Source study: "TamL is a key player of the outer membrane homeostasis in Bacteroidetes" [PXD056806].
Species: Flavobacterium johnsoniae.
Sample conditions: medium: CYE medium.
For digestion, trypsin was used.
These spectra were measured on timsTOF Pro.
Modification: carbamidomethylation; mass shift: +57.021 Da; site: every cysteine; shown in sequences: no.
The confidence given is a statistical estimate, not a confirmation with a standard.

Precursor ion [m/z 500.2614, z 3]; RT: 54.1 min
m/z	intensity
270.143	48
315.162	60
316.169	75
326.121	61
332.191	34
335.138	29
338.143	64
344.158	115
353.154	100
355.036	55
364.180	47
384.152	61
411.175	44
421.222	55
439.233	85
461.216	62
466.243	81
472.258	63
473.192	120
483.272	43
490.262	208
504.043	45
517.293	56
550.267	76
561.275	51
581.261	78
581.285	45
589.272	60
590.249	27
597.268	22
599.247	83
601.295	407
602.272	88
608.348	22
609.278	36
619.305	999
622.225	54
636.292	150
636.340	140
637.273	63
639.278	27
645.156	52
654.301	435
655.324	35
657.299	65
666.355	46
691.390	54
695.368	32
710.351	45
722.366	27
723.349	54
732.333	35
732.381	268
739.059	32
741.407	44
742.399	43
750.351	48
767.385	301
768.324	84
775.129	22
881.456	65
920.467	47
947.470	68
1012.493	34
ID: TNHLMGLLEGTNAK (confidence 99%)
Mods: none
Calculated monoisotopic mass: 1497.7610 Da
Error: +0.9 ppm
Intensity explained: 57%
Cleavages seen: 7 of 13
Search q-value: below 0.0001
Protein match: Probable nicotinate-nucleotide pyrophosphorylase [carboxylating] (SAMN05444388_10488, A0A1M5M8Y1)
Protein positions: 118-131
Species: Flavobacterium johnsoniae
Observed mass: 1497.762 Da
Fragment assignments: 315.162 y3-NH3, 332.191 y3, 344.158 int(GTNA), 353.154 b3, 466.243 b4, 472.258 y5-H2O, 490.262 y5, 601.295 y6-H2O, 602.272 y6-NH3, 619.305 y6, 636.292 b6-H2O, 637.273 b6-NH3, 654.301 b6, 732.381 y7, 750.351 b7-NH3, 767.385 b7